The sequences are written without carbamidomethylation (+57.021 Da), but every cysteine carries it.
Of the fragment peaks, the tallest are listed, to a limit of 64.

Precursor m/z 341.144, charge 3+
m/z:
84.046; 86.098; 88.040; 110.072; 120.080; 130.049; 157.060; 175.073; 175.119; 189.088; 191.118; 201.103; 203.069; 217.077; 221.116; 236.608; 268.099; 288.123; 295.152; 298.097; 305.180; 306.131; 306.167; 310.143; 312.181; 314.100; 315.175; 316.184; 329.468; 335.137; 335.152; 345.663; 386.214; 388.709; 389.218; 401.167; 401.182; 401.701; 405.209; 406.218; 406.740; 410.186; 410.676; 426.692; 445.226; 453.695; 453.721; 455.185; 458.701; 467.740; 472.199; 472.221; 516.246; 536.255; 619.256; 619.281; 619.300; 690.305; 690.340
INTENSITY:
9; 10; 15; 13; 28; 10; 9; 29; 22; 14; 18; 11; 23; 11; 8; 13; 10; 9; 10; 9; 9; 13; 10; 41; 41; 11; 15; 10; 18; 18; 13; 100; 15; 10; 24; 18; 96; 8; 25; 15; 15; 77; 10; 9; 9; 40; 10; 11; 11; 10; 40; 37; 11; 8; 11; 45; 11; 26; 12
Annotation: y1 (175.119), y2 (312.181), y3(2+) (236.608), y4 (619.281), y4(2+) (310.143), y5 (690.305), y5(2+) (345.663), y6(2+) (410.186), y7(2+) (453.695), b2 (203.069), y2-17 (295.152), y3-17 (455.185), y6-18(2+) (401.182), b3-18 (314.100), a1 (88.040), a2 (175.073), prec-18(3+) (335.137), int. SEA (288.123), int. CH (298.097), immonium E-18 (84.046), immonium H (110.072), immonium F (120.080)
Best candidate: DSEAFCHR [0.99]
Molecular formula: C41H60N14O15S | Theoretical neutral mass: 1020.4083 Da | Explained intensity: 57% | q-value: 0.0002 | Observed mass: 1020.410 Da

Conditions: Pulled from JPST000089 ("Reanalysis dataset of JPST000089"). The sample originates from Homo sapiens. The sample: strain: TIG-120; material: dermal fibroblast cells. Protease used: trypsin. The peptides were measured on TripleTOF 5600.